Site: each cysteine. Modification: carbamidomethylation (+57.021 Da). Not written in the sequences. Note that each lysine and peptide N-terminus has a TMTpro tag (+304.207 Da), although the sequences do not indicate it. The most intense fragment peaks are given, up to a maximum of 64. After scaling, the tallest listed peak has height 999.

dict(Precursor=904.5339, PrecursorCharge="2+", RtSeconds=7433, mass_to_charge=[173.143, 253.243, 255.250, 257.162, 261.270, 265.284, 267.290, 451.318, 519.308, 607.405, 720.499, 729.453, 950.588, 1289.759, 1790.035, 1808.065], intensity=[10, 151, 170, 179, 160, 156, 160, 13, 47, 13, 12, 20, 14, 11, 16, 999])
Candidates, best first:
1. VDPIETELGVK (prob. 90%)
Mods: only the fixed ones
Molecular formula: C69[13C]14H140N14[15N]4O25
Theoretical neutral mass: 1807.0588 Da
Bond coverage: 6 of 10
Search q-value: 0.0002
Observed mass: 1807.053 Da
Residues whose order the peaks leave open: V1-D2, P3-I4, T6-E7, G9-V10
Annotation: y1 (451.318) | y3 (607.405) | y4 (720.499) | y6 (950.588) | y9 (1289.759) | b2 (519.308) | b4 (729.453) | prec (1808.065)

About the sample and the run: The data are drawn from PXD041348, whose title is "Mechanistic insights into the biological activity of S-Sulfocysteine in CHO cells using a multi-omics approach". Material from Cricetulus griseus was analysed. The sample: run type: fraction series; strain: CHO-K1 GS; material: cells; extract: tryptic peptides, high pH reversed-phase fraction; fraction: fraction 2. The peptides result from digestion with trypsin. Run on timsTOF Pro.